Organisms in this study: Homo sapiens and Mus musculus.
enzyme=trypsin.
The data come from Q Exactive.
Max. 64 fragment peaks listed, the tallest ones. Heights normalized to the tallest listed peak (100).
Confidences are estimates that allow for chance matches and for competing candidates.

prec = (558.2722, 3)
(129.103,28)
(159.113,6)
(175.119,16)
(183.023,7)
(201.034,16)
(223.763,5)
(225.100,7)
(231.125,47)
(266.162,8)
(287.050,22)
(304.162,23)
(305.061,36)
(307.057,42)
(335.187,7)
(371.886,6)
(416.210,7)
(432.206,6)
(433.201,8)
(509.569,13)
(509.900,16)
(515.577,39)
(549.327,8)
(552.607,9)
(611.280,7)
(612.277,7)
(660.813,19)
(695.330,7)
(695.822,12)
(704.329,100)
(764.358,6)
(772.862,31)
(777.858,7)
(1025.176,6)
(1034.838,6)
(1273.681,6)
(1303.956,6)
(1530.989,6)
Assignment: KHSVSTSDRNQEER
Confidence in the match: secure
Formula: C65H109N25O27
Monoisotopic mass: 1671.7925 Da
Intensity explained: 48%
Backbone bonds with an ion: 8 of 13
Source protein: ATP-dependent DNA helicase DDX31 (DDX31, Q9H8H2)
Species: Homo sapiens
Measured neutral mass: 1671.795 Da
Order taken from the database: S5-D8, R9-Q11
Ions assigned: 175.119 is y1; 304.162 is y2; 433.201 is y3; 416.210 is y6(2+); 611.280 is y10(2+); 660.813 is y11(2+); 704.329 is y12(2+); 772.862 is y13(2+); 515.577 is y13(3+); 266.162 is b2; 695.330 is y12-18(2+); 695.822 is y12-17(2+); 335.187 is b3-18; 225.100 is internal HS